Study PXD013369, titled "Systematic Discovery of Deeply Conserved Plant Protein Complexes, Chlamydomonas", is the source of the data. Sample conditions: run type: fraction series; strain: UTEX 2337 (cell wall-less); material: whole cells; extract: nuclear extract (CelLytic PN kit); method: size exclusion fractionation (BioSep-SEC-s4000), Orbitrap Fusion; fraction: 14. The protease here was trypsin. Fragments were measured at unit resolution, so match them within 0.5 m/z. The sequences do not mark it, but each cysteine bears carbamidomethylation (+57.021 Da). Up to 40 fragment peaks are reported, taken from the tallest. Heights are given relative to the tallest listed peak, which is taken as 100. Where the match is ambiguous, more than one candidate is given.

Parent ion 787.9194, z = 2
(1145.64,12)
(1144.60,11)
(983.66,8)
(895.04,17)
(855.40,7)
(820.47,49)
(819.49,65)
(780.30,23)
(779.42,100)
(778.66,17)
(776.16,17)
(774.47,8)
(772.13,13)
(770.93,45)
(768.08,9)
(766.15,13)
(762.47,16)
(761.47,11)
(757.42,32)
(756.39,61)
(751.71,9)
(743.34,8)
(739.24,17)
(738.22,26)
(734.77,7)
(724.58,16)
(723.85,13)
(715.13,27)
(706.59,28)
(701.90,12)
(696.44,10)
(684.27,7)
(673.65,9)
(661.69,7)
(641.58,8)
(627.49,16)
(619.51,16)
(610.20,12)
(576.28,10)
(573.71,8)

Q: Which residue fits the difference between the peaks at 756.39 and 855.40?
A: Subtraction gives 99.01, which matches the residue mass of valine (V) (99.07).

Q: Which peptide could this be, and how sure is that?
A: VRHNNVVPNNHFK, near certain

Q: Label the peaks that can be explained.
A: [(819.49, "b7"), (756.39, "y6"), (757.42, "y6 isotope"), (1144.60, "b10"), (855.40, "y7")]